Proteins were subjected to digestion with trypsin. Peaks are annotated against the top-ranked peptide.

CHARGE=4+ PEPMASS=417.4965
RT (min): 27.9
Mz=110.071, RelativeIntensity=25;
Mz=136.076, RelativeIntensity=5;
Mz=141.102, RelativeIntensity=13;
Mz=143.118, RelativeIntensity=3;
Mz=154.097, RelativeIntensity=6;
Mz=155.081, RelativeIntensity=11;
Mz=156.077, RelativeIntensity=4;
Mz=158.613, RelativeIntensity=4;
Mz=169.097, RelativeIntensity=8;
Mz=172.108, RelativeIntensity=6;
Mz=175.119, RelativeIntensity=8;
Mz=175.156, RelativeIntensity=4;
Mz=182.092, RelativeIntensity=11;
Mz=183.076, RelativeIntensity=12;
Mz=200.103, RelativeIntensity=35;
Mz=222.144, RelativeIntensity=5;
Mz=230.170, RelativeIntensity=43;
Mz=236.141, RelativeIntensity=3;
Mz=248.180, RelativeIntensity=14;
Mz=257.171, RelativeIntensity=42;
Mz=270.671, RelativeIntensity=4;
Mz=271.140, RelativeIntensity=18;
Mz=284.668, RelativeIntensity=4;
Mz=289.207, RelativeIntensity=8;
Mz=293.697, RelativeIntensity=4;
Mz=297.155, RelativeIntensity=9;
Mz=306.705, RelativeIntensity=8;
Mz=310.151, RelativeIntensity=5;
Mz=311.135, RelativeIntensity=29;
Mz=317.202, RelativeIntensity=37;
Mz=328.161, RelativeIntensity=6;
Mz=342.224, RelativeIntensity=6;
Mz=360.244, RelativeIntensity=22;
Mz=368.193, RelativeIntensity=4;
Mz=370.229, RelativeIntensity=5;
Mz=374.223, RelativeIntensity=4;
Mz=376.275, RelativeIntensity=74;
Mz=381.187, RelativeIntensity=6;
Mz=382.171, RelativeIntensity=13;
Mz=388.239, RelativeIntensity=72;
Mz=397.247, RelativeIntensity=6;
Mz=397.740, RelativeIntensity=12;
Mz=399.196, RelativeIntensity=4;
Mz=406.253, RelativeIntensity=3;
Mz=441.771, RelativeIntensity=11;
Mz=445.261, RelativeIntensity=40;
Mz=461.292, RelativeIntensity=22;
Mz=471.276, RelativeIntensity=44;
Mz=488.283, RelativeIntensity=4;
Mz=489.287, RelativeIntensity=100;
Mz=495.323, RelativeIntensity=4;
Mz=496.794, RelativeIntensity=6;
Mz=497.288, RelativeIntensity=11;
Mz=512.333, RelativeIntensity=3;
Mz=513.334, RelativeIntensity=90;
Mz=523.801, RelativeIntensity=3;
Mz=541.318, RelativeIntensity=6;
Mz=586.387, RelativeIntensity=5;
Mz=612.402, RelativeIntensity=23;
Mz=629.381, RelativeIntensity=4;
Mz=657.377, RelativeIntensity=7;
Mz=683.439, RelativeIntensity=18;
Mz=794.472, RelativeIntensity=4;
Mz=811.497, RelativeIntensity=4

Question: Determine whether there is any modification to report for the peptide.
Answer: Yes, the peptide has a TMT 6/10/11-plex tag on the N-terminus and a TMT 6/10/11-plex tag on K12.

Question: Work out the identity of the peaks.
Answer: 376.275 y1, 513.334 y2, 257.171 y2++, 612.402 y3, 306.705 y3++, 683.439 y4, 342.224 y4++, 811.497 y5, 406.253 y5++, 441.771 y6++, 541.318 y8++, 317.202 b1, 388.239 b2, 489.287 b3, 657.377 b5, 495.323 y2-H2O, 794.472 y5-NH3, 397.740 y5-NH3++, 497.288 y7-NH3++, 370.229 b2-H2O, 471.276 b3-H2O, 289.207 a1, 360.244 a2, 461.292 a3, 629.381 a5, 141.102 int(PA-CO), 169.097 int(PA), 172.108 int(AQ-CO), 200.103 int(AQ), 271.140 int(AQA), 297.155 int(PAQ), 328.161 int(QAQ), 368.193 int(PAQA), 399.196 int(AQAQ), 110.071 immonium H, 230.170 cleaved tag

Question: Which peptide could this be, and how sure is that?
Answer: (tmt)-SATPAQAQAVHK(tmt)
Confidence in the match: 99%
Alternatives: none found

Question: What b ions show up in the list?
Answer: b1, b2, b3 and b5.